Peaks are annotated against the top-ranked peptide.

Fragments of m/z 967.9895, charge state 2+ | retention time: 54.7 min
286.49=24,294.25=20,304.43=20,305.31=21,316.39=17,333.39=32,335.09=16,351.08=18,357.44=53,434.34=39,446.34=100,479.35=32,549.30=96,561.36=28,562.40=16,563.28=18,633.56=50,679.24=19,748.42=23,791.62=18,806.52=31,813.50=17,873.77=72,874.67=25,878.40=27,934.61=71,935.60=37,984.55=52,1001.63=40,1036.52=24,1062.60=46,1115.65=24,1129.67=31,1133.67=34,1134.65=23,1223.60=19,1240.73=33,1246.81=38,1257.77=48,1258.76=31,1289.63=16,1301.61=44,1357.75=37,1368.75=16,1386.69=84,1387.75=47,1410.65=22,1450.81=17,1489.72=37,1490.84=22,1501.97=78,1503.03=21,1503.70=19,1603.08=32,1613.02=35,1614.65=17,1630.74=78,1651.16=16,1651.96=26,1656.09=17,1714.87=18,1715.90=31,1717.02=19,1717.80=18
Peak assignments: 333.39 = y3 +ASR, 446.34 = y4 +I, 561.36 = y5 +D, 873.77 = y8 +ALQ, 1001.63 = y9 +Q, 1129.67 = y10 +Q, 1257.77 = y11 +Q, 1386.69 = y12 +E, 1501.97 = y13 +D, 434.34 = b1 +[iTRAQ8plex]-E, 549.30 = b2 +D, 806.52 = b4 +EQ, 934.61 = b5 +Q, 1062.60 = b6 +Q, 1133.67 = b7 +A, 1246.81 = b8 +L, 1489.72 = b10 +QD, 1603.08 = b11 +I, 316.39 = y3-NH3, 1368.75 = y12-H2O, 1115.65 = b7-H2O, 1656.09 = b12-H2O, 874.67 = y8 isotope, 935.60 = b5 isotope, 1134.65 = b7 isotope, 1258.76 = y11 isotope, 1387.75 = y12 isotope, 1490.84 = b10 isotope, 1503.03 = y13 isotope
Candidate peptides: {"[iTRAQ8plex]-EDEQQQALQDIASR": "near certain"}
Calculated mass: 1933.9648 Da
Error: -0.2 ppm
Precursor neutral mass: 1933.964 Da
Order not fixed by the main ion series: A12-R14

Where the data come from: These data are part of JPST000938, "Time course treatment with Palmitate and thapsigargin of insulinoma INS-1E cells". Material from Rattus rattus was analysed. Sample conditions: material: INS-1E insulinoma cells; strain: INS-1E. Protease for the digest: trypsin. Instrument = LTQ Orbitrap Velos; fragmentation = CID. The fragment scans are low resolution (about ±0.5 m/z).